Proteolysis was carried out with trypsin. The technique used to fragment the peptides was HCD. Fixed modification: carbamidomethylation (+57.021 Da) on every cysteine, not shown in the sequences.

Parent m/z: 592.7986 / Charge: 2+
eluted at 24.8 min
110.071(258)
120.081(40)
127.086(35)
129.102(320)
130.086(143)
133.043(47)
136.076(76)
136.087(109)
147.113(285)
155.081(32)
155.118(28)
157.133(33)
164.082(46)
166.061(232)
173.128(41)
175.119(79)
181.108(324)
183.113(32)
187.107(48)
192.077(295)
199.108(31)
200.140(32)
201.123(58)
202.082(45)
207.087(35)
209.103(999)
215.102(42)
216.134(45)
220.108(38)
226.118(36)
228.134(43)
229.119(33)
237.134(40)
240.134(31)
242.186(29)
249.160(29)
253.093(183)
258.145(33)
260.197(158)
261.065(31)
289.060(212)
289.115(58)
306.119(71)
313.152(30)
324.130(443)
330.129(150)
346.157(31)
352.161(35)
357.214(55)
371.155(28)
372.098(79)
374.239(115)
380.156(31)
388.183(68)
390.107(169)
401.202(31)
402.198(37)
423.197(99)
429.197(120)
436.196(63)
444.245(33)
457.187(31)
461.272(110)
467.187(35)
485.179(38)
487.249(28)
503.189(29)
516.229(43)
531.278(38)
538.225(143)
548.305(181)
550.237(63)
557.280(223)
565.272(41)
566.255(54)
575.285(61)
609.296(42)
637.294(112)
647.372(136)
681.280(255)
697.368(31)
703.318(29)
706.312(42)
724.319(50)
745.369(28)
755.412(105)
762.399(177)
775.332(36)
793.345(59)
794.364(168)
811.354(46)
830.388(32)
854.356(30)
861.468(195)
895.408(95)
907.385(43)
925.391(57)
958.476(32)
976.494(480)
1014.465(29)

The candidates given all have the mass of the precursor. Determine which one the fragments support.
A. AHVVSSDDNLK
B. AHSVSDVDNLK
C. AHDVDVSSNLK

C.

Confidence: 99%
Peaks accounted for: [(110.071, "immonium H"), (129.102, "y1-H2O+"), (130.086, "y1-NH3+"), (147.113, "y1+"), (181.108, "a2+"), (187.107, "internal-VS"), (200.140, "internal-NL-CO"), (202.082, "internal-SN"), (209.103, "b2+"), (215.102, "internal-DV"), (228.134, "internal-NL"), (242.186, "y2-H2O+"), (253.093, "internal-HD"), (260.197, "y2+"), (289.115, "internal-SSN"), (306.119, "b3-H2O+"), (324.130, "b3+"), (330.129, "internal-DVD"), (352.161, "internal-HDV"), (357.214, "y3-NH3+"), (374.239, "y3+"), (388.183, "internal-VSSN"), (401.202, "internal-VDVS"), (402.198, "internal-SSNL"), (423.197, "b4+"), (429.197, "internal-DVDV"), (444.245, "y4-NH3+"), (461.272, "y4+"), (467.187, "internal-HDVD"), (531.278, "y5-NH3+"), (538.225, "b5+"), (548.305, "y5+"), (557.280, "y10++"), (609.296, "a6+"), (637.294, "b6+"), (647.372, "y6+"), (706.312, "b7-H2O+"), (724.319, "b7+"), (745.369, "y7-NH3+"), (762.399, "y7+"), (793.345, "b8-H2O+"), (811.354, "b8+"), (861.468, "y8+"), (907.385, "b9-H2O+"), (958.476, "y9-H2O+"), (976.494, "y9+")]